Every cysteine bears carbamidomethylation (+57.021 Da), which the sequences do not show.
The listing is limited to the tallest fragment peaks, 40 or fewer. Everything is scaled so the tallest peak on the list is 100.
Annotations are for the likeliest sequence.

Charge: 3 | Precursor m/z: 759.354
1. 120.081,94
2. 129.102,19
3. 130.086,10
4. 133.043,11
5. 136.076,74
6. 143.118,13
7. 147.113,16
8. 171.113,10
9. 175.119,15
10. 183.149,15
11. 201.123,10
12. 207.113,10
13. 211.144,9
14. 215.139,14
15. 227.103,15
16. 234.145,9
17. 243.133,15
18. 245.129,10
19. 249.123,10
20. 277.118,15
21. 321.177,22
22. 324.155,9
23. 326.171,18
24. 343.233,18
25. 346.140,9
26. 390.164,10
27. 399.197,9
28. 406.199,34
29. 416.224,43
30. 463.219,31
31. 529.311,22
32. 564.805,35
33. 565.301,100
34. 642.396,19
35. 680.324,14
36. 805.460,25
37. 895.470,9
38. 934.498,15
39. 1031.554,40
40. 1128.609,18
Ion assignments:
- imm(C(cam)), 133.043
- imm(Y), 136.076
- a2, 143.118
- b2, 171.113
- y1, 175.119
- int PPE, 324.155
- int DPI, 326.171
- int PEY, 390.164
- y4-NH3, 399.197
- int EYI, 406.199
- y4, 416.224
- y5, 529.311
- y10++, 564.805
- y6, 642.396
- y7, 805.460
- y8, 934.498
- y9, 1031.554
- y10, 1128.609
Putative peptide: GLEM[+15.9949]DPIDCTPPEYILPGSR - highly likely
Formula: C98H154N24O34S2 | Calculated mass: 2275.0501 Da | Intensity explained: 47% | Backbone bonds with an ion: 9 of 19 | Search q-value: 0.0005 | Protein match: Clustered mitochondria protein homolog (Cluh, Q5SW19) | Location: 176-195 | Protein's organism: Mus musculus | Residues whose order the peaks leave open: G1-L2, E3-T10, P17-S19

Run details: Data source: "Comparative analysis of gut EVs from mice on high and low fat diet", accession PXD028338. The sample was sourced from Mus musculus. Protein cleavage by trypsin. The instrument was Q Exactive HF.